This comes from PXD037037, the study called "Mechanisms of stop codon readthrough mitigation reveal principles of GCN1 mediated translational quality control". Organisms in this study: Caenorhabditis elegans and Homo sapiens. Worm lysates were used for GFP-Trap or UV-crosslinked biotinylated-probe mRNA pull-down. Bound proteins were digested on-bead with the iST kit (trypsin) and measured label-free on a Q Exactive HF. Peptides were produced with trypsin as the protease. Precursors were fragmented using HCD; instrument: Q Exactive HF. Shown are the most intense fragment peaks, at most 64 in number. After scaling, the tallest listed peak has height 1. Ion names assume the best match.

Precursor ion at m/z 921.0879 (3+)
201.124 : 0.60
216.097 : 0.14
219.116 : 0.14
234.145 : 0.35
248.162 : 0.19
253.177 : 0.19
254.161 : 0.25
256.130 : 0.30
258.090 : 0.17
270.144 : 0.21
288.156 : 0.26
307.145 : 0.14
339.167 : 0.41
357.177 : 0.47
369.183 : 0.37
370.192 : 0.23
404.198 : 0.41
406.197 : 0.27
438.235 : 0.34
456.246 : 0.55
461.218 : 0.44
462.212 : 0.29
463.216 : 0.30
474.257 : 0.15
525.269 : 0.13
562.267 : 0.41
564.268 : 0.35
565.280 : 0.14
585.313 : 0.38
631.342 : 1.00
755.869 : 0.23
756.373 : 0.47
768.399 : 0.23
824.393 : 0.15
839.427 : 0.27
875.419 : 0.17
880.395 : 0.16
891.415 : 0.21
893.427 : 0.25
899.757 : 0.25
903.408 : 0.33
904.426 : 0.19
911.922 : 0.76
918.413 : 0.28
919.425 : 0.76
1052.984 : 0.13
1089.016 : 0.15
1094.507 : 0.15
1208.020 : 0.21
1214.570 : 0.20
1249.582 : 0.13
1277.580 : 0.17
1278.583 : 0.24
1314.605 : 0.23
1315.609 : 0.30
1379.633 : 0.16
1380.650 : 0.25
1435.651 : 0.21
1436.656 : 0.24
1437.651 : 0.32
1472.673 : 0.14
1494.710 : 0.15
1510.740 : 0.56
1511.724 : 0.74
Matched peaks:
234.145  y2+
893.427  y16++
1052.984  y19++
1214.570  y22++
1208.020  b22++
1249.582  y23-NH3++
270.144  b3-CH4SO+
219.116  a2+
899.757  p-CH4SO+++
Peptide candidates:
#1 M[Oxidation]VSDHADGFSPYTFSRPTTADDLSK [30%]
#2 MVSDH[Oxidation]ADGFSPYTFSRPTTADDLSK [5%]